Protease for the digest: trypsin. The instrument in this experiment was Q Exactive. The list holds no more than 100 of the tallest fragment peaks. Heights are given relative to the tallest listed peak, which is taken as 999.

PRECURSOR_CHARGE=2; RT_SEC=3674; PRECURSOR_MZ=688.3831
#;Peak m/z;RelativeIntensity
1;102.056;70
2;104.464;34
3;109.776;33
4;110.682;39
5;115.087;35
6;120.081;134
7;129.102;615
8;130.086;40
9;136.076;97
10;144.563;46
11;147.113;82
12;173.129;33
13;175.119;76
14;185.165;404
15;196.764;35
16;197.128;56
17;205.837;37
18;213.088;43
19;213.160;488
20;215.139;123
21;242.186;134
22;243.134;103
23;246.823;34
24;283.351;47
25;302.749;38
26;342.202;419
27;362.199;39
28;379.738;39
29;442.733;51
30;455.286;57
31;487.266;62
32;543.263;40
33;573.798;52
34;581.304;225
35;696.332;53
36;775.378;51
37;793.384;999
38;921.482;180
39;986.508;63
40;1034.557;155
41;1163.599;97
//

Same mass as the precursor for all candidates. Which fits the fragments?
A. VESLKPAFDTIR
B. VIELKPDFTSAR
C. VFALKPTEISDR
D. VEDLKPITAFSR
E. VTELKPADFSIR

Option B, VIELKPDFTSAR. Matched b and y ions per candidate: 1 for A, 10 for B, 1 for C, 2 for D and 1 for E.

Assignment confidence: 99%
Fragment annotation:
  102.056 E immonium
  120.081 F immonium
  175.119 y1
  185.165 a2
  213.088 internal PD
  213.160 b2
  215.139 internal IE-CO
  242.186 internal LK
  243.134 internal IE
  342.202 b3
  455.286 b4
  573.798 y10-NH3++
  581.304 y5
  696.332 y6
  775.378 y7-H2O
  793.384 y7
  921.482 y8
  1034.557 y9
  1163.599 y10